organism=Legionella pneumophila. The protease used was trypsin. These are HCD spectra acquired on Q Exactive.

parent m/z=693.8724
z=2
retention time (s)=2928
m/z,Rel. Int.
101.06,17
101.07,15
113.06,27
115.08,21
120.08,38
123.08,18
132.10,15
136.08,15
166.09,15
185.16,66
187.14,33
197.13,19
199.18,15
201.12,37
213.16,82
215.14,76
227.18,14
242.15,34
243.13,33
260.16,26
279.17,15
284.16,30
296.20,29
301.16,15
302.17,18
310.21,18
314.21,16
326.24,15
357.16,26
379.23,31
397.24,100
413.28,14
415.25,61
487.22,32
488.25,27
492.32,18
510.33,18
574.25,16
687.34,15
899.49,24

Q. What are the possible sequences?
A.
1) VIISPLEM[Oxidation]PMQL [very strong]

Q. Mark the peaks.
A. immonium Q at 101.07, y1 at 132.10, a2 at 185.16, b2 at 213.16, y2-H2O at 242.15, y2-NH3 at 243.13, y2 at 260.16, internal IIS-H2O at 296.20, internal IIS at 314.21, b3 at 326.24, internal PMQ at 357.16, b4 at 413.28, internal PLEM[Oxidation] at 487.22, y4 at 488.25, b5-H2O at 492.32, b5 at 510.33, b8 at 899.49

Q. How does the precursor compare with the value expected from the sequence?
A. +0.3 ppm, based on a calculated m/z of 693.8722.

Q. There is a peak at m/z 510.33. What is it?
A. Peak m/z 510.33 -> b5: the first 5 residues (VIISP), charge 1+.

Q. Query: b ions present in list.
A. b2, b3, b4, b5 and b8.

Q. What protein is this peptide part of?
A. NADH-quinone oxidoreductase (JBJ86_04390, A0AAN5PEI8), residues 420 to 431; the same sequence is also encoded elsewhere (other genes: 3).